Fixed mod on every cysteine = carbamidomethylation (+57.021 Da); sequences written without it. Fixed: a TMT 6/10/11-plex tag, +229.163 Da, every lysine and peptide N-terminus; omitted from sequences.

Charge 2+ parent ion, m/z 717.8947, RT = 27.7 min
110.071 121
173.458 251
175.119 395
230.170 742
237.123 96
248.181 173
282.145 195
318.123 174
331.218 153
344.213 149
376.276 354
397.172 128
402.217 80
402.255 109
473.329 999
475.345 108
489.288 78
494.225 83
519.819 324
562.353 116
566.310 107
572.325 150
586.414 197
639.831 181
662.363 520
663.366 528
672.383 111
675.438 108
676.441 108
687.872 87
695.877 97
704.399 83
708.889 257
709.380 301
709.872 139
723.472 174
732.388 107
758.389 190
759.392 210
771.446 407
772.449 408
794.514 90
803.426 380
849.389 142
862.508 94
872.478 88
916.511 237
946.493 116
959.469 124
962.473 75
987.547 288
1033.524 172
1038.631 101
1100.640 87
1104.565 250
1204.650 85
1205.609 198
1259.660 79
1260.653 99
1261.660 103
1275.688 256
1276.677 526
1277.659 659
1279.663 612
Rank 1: TASGWALALCR
Certainty: almost certain, 99%
Modified residues: only the fixed ones; Formula: C60[13C]4H104N17[15N]O17S; Mass error: +6.7 ppm; Cleavages seen: 9 of 10; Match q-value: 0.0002; From protein: Aladin (AAAS, Q9NRG9); Position in protein: 109-119; Observed mass: 1433.775 Da
Fragment assignments: 175.119 (y1); 946.493 (y8); 1033.524 (y9); 1104.565 (y10); 331.218 (b1); 402.255 (b2); 489.288 (b3); 732.388 (b5); 803.426 (b6); 916.511 (b7); 987.547 (b8); 1100.640 (b9); 1260.653 (b10); 318.123 (y2-NH3); 708.889 (p-H2O++); 709.380 (p-NH3++); 230.170 (whole tag); 1261.660 (b10 iso1)

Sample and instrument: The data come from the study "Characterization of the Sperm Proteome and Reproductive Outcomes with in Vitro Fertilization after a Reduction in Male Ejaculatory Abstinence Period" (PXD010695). This one is from Homo sapiens. The sample: material: sperm from semen; clinical group: normal. The proteins had been digested by trypsin. Tandem mass spectra were obtained on Orbitrap Fusion by means of HCD fragmentation.